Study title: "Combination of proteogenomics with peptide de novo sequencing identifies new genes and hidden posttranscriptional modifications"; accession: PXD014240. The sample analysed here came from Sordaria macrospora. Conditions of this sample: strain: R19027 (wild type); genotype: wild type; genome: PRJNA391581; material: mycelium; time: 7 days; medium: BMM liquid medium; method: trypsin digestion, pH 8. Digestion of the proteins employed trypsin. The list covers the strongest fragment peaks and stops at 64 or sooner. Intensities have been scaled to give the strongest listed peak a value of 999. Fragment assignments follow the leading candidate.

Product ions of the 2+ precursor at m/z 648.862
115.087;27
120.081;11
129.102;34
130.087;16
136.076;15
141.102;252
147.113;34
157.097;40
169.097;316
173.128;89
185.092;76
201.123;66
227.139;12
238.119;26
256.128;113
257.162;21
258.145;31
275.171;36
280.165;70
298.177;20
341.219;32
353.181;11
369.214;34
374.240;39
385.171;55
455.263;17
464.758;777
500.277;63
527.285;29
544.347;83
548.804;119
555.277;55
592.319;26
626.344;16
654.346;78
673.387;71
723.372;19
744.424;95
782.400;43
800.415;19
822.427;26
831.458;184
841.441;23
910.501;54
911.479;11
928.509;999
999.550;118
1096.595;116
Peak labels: {"y1-18": 129.102, "y1-17": 130.087, "int PA-28": 141.102, "y1": 147.113, "int SP-28": 157.097, "int PA": 169.097, "a2": 173.128, "int SP": 185.092, "b2": 201.123, "int SPA-18": 238.119, "int SPA": 256.128, "y2-18": 257.162, "y2-17": 258.145, "y2": 275.171, "b3-18": 280.165, "b3": 298.177, "a4": 341.219, "int SPAP": 353.181, "b4": 369.214, "y3": 374.240, "int PSAE": 385.171, "y9^2+": 464.758, "y10^2+": 500.277, "y5": 544.347, "y11^2+": 548.804, "int PSAEGL": 555.277, "y12^2+": 592.319, "y6": 673.387, "y7": 744.424, "y8": 831.458, "y9-18": 910.501, "y9-17": 911.479, "y9": 928.509, "y10": 999.550, "y11": 1096.595}
Match: LSPAPSAEGLVQK, probability 0.99
Modifications: none; Monoisotopic mass: 1295.7085 Da; Intensity explained: 93%; Backbone bonds with an ion: 11 of 12; Taxon: Sordaria macrospora